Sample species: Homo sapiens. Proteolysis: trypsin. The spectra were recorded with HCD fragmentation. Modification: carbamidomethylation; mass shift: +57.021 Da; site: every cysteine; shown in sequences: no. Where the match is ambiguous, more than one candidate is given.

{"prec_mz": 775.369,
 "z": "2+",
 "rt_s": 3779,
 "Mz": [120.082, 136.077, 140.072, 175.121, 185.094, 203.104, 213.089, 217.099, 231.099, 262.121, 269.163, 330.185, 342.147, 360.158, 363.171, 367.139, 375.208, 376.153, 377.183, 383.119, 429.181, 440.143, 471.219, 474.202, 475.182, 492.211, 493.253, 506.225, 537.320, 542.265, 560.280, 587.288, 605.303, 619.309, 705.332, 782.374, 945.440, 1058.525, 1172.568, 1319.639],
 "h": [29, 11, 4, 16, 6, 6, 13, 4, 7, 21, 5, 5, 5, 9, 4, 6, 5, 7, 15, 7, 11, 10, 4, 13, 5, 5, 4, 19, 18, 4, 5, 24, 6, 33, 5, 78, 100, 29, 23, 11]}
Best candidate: ETFNLYYLESDR
Estimated confidence: confident, 99%
Modified residues: none; Elemental formula: C70H100N16O24; Calculated mass: 1548.7096 Da; Bonds covered: 9 of 11; Source protein: Ephrin type-A receptor 8 (EPHA8, P29322); Observed mass: 1548.723 Da; Order not fixed by the main ion series: E1-T2, S10-D11
Interpreted peaks: imm(F) at 120.08 | imm(Y) at 136.08 | y1 at 175.12 | a2 at 203.10 | b2-H2O at 213.09 | b2 at 231.10 | internal FN at 262.12 | b3-H2O at 360.16 | internal TFN at 363.17 | internal FNL at 375.21 | y3 at 377.18 | b4-H2O at 474.20 | b4-NH3 at 475.18 | b4 at 492.21 | y4 at 506.23 | b5-H2O at 587.29 | b5 at 605.30 | y5 at 619.31 | y6 at 782.37 | y7 at 945.44 | y8 at 1058.53 | y9 at 1172.57 | y10 at 1319.64